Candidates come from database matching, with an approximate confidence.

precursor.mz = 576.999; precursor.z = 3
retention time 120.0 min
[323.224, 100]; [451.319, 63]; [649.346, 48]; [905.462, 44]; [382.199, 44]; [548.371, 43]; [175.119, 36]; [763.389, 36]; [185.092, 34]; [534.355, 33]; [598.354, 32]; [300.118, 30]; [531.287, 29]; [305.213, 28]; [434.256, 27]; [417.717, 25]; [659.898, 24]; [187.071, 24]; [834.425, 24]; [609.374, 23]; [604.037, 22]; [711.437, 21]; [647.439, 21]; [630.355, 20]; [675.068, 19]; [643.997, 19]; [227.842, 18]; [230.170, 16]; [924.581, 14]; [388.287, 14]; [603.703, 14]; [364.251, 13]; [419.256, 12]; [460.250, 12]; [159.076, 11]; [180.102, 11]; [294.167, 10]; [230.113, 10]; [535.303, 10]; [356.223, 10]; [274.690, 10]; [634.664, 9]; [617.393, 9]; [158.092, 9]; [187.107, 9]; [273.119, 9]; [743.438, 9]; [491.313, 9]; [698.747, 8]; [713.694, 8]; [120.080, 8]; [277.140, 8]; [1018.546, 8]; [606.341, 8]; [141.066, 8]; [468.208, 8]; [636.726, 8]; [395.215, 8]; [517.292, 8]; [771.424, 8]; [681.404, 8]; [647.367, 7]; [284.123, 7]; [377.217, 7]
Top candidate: [TMTpro]-ETNNAAIIM[Oxidation]K[TMTpro] (prob. 99%)
PTMs: a TMTpro tag on the N-terminus, oxidation on M9 and a TMTpro tag on K10
Elemental formula: C62[13C]14H131N15[15N]4O23S
Calculated mass: 1727.9737 Da
Intensity explained: 33%
Source protein: Glia maturation factor beta (GMFB, P60983)
Protein's organism: Homo sapiens
Order taken from the database: none
Ion assignments: 305.213 -> whole tag, 356.223 -> y(3)^2, 434.256 -> b(1), 451.319 -> y(1), 517.292 -> b(2)-18, 534.355 -> y(2)-64, 535.303 -> b(2), 598.354 -> y(2), 647.439 -> y(3)-64, 649.346 -> b(3), 711.437 -> y(3), 763.389 -> b(4), 834.425 -> b(5), 905.462 -> b(6), 1018.546 -> b(7)

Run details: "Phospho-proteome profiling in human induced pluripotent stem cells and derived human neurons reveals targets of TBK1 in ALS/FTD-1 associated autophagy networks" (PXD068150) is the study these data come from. Sample origin: Homo sapiens. Conditions of this sample: method: TMTpro 18-plex, Orbitrap HCD MS2. Enzymatic digestion was performed using trypsin. Fragmentation = HCD.